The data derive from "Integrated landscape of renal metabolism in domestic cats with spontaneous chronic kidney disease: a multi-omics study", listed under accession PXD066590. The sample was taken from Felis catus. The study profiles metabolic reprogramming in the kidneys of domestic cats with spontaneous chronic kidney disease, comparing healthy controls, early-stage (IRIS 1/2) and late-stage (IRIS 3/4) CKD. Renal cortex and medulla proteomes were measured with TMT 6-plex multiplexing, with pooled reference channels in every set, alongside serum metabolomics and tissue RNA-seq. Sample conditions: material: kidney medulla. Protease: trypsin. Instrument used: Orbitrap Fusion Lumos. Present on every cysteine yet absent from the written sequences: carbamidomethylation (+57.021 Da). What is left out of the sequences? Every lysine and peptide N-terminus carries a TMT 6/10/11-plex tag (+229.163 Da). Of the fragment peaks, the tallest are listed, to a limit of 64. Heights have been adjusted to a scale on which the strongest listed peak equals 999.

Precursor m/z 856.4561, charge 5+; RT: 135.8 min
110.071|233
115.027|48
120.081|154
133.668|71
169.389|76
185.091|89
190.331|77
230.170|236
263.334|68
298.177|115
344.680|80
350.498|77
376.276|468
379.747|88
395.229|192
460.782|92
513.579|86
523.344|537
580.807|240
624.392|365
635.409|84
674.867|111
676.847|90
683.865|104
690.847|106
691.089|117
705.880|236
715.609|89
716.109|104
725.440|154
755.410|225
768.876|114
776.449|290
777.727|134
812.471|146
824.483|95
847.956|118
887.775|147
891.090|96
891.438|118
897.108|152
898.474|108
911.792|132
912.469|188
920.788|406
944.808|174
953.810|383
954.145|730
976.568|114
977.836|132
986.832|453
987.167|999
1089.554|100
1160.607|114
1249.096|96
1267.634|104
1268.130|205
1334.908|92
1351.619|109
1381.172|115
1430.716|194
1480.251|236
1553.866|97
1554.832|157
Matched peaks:
376.276,y1
523.344,y2
624.392,y3
725.440,y4
812.471,y5
1089.554,b7
1160.607,b8
580.807,b8^2
705.880,b10^2
755.410,b11^2
847.956,b13^2
912.469,b14^2
1381.172,b22^2
1430.716,b23^2
954.145,b23^3
1480.251,b24^2
987.167,b24^3
1268.130,b20-H2O^2
298.177,internal PIS
395.229,internal PPIS
110.071,imm(H)
120.081,imm(F)
230.170,intact tag
Ranking:
  FQHFATQAIHVGQEPEQ[Deamidated]WTSHAVVPPISLSTTFK (45%)
  FQHFATQAIHVGQEPEQWTSHAVVPPISLSTTFK picked at isotope +1 (35%)
A deamidated peptide is hard to tell from a heavier isotope of the unmodified one.
Neutral mass: 4277.244 Da